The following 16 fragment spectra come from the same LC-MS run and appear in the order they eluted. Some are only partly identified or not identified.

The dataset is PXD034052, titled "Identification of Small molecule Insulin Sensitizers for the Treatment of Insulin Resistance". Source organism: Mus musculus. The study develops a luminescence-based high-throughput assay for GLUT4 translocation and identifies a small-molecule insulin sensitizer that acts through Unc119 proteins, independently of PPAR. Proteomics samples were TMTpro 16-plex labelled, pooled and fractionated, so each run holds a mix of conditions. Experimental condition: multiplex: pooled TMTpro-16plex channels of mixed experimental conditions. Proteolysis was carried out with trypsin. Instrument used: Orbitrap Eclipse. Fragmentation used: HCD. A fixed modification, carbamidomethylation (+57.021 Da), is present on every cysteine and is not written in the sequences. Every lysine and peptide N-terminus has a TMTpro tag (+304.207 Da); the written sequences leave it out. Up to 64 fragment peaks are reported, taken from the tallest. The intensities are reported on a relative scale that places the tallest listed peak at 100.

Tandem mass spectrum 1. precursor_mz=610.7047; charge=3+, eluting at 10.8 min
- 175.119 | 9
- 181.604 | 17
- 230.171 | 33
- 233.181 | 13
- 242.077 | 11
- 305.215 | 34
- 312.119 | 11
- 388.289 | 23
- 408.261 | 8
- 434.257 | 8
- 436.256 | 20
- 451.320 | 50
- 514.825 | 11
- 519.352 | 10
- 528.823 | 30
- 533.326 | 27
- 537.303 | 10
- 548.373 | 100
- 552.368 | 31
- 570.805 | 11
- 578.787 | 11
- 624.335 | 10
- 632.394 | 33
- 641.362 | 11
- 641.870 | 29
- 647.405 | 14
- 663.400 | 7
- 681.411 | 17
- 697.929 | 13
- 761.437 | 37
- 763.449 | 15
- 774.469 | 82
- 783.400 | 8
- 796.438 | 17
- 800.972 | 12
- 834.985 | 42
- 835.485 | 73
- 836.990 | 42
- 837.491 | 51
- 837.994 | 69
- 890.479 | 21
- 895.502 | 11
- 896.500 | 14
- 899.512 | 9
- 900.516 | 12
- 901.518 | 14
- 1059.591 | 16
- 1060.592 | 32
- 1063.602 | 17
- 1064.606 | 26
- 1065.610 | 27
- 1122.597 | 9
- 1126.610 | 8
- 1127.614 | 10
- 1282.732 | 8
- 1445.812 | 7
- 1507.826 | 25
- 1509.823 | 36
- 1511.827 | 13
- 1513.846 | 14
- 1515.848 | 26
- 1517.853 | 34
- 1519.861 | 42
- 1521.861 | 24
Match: MTSKPEPK - probable, 90%
Elemental formula: C63[13C]21H143N13[15N]6O22S
Protein match: 5'-nucleotidase domain-containing protein 1 (Nt5dc1, Q8C5P5)
Stretches of unproven order: P5-E6
Assigned peaks:
intact tag	305.215
a1	408.261
b1	436.256
y1	451.320
b4^2	528.823
b2	537.303
y2	548.373
b3	624.335
b6^2	641.870
y6^2	647.405
y7^2	697.929
y4	774.469
b6	1282.732

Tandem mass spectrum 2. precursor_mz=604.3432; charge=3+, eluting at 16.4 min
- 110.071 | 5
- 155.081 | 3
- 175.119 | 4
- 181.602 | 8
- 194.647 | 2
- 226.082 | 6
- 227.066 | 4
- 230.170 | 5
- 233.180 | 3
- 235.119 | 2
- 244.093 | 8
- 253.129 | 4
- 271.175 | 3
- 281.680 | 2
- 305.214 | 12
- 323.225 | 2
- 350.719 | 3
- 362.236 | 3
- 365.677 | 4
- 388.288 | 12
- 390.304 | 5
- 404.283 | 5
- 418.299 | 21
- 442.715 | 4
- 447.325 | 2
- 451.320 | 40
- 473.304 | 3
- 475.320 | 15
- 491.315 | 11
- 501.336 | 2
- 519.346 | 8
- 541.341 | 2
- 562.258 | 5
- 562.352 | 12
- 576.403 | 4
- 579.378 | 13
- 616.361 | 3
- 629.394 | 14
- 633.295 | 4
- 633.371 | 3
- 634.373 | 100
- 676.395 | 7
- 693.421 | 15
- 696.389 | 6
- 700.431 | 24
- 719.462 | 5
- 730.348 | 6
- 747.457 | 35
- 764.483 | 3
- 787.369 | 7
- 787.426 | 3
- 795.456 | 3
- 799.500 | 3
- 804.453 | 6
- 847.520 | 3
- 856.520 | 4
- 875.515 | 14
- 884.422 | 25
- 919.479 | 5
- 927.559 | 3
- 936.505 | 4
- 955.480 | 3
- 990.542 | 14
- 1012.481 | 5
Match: no peptide assigned
A peptide near this m/z would explain some peaks: GIPGAVGAPGPAGASGDR, 3+, precursor 604.33. Ions: y1 175.119, b2 475.320, y6 562.258, b4 629.394, y7 633.295, b5 700.431, y8 730.348, y9 787.369, b6 799.500, b7 856.520, y10 884.422, b8 927.559, y12 1012.481

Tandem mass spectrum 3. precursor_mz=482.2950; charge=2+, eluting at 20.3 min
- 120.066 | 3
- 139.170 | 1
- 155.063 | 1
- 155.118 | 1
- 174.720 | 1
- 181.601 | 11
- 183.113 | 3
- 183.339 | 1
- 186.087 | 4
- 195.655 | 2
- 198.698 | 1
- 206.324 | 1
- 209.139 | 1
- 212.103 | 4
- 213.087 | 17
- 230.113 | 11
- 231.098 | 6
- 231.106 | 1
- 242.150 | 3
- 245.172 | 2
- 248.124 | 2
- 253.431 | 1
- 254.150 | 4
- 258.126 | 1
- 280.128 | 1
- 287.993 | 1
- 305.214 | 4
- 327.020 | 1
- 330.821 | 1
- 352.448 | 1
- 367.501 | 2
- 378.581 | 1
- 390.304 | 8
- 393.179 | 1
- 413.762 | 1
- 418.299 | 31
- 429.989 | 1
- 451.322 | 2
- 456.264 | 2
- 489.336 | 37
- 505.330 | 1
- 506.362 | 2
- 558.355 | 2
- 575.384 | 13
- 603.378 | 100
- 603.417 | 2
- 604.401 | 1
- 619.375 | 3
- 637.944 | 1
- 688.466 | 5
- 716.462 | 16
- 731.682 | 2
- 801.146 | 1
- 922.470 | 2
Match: unassigned

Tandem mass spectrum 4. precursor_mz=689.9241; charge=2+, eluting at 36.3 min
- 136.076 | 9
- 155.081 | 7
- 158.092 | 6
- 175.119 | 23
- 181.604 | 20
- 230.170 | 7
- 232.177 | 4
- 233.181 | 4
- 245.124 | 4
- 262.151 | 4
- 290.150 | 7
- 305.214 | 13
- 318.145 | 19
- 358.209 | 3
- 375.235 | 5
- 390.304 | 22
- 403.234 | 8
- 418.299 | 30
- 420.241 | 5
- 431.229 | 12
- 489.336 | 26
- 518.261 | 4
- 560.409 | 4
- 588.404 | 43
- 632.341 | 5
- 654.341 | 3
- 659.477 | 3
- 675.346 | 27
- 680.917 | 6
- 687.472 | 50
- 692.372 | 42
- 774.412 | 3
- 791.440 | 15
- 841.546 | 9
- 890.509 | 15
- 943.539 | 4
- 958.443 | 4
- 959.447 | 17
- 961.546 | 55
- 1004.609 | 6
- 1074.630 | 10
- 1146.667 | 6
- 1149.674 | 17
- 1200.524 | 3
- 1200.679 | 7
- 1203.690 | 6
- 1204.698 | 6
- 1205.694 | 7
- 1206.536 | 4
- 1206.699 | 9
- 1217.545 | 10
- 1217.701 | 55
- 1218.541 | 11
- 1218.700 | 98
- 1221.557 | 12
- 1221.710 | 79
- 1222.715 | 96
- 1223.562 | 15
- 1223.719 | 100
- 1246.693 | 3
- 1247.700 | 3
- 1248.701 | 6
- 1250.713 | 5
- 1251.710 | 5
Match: unassigned

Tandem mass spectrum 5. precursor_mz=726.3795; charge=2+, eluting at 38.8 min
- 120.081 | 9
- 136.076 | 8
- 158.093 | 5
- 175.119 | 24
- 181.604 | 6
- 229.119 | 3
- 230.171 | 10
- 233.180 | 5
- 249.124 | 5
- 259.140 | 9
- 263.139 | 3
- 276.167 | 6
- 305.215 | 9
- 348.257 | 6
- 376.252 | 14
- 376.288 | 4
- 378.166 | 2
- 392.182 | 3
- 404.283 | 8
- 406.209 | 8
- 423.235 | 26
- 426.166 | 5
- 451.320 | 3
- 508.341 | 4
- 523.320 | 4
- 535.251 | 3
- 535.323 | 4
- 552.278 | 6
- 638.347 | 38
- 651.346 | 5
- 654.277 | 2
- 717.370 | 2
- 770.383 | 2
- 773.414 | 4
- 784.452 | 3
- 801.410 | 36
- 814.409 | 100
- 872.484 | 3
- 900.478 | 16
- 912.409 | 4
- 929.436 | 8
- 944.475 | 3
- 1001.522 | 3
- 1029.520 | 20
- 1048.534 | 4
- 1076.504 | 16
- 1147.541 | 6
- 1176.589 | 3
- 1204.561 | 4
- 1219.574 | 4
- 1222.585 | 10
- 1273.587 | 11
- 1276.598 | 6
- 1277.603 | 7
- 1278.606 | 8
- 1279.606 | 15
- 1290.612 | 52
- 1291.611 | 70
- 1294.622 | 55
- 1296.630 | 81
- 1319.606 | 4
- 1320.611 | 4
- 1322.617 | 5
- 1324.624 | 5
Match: none found

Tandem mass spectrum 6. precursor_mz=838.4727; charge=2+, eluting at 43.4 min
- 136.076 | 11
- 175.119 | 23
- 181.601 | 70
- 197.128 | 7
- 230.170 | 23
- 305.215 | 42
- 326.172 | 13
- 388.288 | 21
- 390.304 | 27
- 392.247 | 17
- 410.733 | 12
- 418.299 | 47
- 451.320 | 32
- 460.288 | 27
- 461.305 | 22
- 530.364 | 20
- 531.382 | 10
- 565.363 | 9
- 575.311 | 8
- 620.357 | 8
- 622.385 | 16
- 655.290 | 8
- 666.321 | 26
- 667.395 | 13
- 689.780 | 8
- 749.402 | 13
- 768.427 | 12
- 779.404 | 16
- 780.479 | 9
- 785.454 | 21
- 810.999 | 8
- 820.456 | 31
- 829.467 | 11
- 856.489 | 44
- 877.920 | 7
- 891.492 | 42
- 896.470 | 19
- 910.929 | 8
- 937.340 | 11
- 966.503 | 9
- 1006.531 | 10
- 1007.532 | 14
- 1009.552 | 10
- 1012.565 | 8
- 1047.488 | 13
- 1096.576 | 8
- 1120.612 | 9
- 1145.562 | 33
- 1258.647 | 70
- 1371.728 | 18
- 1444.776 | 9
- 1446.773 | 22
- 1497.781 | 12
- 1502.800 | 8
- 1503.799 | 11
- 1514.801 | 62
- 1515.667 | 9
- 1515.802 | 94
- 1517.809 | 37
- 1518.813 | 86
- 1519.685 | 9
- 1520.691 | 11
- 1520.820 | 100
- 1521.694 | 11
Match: ILCEAPVESVVR - likely, 80%
Assigned peaks:
y1	175.119
intact tag	305.215
int(PVE)	326.172
a1	390.304
b1	418.299
y4	460.288
b2	531.382
y7-17	768.427
y7	785.454
b4	820.456
precursor-18^2	829.467
y8	856.489
b5	891.492
y10	1145.562
y11	1258.647

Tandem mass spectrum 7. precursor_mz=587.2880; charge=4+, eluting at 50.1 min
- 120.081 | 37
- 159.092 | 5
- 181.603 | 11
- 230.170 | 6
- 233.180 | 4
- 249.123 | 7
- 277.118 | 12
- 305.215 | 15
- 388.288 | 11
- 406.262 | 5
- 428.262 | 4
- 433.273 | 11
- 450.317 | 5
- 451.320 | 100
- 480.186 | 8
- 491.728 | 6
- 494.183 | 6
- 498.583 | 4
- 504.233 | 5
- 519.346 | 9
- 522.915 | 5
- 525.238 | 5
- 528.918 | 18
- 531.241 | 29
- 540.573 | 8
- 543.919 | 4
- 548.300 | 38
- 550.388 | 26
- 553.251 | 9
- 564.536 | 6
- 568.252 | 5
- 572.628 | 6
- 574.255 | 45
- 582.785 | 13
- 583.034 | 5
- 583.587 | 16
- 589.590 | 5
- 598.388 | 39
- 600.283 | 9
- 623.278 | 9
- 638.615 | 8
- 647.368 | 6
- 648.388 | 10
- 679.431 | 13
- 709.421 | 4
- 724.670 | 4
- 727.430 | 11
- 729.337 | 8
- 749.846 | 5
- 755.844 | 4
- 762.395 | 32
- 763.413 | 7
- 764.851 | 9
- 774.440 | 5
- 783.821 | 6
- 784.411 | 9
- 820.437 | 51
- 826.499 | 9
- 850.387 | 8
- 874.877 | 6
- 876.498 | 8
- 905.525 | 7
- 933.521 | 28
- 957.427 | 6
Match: no confident match

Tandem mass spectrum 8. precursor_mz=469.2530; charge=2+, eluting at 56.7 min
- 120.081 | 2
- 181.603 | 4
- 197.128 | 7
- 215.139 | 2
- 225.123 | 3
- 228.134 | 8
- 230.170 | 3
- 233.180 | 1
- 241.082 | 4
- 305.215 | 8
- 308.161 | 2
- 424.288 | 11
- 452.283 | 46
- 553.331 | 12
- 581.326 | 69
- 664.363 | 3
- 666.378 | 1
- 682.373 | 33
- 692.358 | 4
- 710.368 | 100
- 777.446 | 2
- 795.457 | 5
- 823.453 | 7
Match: no reliable match

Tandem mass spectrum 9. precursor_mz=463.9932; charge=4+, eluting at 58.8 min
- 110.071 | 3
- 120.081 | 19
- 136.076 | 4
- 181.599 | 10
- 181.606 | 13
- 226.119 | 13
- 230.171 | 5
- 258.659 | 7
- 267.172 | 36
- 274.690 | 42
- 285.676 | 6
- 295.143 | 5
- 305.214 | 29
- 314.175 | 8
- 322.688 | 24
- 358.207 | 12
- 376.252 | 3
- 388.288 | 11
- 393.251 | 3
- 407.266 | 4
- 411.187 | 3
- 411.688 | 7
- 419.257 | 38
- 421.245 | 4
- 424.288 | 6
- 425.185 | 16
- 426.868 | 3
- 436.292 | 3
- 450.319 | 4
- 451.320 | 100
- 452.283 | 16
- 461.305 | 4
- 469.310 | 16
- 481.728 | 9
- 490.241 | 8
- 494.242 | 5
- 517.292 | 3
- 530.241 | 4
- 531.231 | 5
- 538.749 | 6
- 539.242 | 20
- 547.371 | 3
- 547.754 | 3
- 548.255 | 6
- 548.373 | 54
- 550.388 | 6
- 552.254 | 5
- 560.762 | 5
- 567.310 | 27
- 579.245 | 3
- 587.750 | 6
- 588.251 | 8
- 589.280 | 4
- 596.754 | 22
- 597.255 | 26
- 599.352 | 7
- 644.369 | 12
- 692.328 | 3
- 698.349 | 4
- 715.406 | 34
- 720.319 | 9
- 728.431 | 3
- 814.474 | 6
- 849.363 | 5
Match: unassigned

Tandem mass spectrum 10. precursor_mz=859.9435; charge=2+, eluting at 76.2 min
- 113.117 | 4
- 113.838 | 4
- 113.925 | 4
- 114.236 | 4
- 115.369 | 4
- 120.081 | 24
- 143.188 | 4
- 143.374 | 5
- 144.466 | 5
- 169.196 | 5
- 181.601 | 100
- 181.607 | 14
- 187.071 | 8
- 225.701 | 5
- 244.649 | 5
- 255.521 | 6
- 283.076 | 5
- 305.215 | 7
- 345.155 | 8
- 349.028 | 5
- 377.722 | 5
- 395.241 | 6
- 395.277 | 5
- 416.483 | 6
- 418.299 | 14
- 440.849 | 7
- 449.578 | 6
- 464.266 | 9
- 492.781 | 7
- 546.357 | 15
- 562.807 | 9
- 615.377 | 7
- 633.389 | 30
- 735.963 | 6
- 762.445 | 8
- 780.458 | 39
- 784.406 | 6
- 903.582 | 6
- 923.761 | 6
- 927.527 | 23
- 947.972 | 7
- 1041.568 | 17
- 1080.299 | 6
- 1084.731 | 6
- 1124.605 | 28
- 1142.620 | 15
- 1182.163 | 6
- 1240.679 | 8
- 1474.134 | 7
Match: unassigned

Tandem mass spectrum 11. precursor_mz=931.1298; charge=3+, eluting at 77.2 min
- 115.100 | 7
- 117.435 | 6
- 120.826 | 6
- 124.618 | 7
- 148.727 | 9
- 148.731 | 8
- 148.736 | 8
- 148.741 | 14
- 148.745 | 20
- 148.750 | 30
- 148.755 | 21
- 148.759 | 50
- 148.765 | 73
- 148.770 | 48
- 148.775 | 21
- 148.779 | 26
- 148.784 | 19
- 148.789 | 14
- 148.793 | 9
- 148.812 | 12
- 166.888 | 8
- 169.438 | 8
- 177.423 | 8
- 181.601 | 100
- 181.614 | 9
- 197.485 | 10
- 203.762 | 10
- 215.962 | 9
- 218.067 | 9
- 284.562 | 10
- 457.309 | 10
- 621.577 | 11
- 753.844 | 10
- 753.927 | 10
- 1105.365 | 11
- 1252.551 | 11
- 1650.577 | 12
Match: no reliable match

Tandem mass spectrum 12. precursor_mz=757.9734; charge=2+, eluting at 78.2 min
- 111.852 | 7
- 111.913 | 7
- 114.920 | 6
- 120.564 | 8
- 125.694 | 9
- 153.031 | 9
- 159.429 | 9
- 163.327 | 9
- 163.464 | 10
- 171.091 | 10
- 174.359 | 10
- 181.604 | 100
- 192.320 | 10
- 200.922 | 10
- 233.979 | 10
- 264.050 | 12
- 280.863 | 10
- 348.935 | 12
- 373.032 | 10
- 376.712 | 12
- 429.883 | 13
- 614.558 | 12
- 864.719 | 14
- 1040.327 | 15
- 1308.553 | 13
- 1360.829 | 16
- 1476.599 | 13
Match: none found

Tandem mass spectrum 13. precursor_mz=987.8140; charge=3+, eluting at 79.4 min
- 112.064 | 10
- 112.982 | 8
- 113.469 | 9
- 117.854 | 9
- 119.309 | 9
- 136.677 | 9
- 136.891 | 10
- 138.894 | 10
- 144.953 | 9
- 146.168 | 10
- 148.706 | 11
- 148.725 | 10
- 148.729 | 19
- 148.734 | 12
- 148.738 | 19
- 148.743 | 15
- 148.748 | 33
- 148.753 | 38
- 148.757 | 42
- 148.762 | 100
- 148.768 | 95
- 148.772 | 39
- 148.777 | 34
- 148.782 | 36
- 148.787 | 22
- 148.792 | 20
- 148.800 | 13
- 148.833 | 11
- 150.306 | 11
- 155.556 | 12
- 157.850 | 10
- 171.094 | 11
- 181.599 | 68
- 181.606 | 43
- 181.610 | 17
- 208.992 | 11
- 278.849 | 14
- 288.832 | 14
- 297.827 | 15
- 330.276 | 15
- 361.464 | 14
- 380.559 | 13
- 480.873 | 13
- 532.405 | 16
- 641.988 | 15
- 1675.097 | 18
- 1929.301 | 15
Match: unassigned

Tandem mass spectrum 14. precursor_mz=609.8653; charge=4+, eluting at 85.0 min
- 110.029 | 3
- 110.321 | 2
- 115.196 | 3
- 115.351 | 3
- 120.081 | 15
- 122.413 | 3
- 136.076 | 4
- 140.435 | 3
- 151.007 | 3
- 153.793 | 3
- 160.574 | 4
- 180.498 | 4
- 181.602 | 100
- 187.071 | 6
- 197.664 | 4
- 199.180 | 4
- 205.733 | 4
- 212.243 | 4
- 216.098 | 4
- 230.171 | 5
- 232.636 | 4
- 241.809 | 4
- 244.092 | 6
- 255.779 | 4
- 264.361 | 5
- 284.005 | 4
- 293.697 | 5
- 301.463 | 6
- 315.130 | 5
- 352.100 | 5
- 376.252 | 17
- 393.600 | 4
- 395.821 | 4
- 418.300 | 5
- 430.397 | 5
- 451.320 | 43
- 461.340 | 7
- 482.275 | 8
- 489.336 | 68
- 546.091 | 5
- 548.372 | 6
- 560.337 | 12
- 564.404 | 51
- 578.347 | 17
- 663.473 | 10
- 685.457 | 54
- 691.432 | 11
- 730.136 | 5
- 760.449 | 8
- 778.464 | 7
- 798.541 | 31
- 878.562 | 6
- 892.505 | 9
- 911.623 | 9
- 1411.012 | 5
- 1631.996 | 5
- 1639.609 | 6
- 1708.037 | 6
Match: ALPVLIEQGEGFSQVLK - confident, 99%
Elemental formula: C100[13C]14H188N22[15N]4O31
Protein match: Kinetochore-associated protein NSL1 homolog (Nsl1, Q8K305)
Stretches of unproven order: P3-V4, E7-F12, S13-Q14
Assigned peaks:
imm F	120.081
int(GE)	187.071
int(SQ)	216.098
int(GEG)	244.092
int(EQG)	315.130
b1	376.252
y1	451.320
a2	461.340
b2	489.336
y2	564.404
y3	663.473
b4	685.457
b5	798.541
y5	878.562
b6	911.623

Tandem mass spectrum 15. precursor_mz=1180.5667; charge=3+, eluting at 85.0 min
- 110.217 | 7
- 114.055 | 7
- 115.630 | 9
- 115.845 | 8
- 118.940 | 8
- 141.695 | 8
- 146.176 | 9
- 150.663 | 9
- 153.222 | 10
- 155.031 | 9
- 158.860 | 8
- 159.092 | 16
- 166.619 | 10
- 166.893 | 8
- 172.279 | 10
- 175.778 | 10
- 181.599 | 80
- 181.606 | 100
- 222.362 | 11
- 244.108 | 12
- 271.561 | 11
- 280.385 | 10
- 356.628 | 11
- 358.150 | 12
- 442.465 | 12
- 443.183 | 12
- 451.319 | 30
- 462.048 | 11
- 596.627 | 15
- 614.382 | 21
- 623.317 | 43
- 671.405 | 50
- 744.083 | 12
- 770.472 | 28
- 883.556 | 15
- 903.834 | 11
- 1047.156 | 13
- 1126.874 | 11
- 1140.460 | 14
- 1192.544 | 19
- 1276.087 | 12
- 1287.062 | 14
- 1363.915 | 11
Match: none found

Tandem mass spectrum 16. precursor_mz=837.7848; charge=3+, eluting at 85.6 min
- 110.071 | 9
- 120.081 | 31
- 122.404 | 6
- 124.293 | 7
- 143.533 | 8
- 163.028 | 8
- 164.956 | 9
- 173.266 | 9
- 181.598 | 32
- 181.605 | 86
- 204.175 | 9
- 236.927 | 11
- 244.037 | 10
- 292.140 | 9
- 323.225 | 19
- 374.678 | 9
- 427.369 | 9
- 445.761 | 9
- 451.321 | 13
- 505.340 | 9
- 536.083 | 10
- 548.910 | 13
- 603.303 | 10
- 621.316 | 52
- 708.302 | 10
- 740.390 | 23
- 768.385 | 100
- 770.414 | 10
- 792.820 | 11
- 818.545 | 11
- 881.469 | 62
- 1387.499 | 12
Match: not identified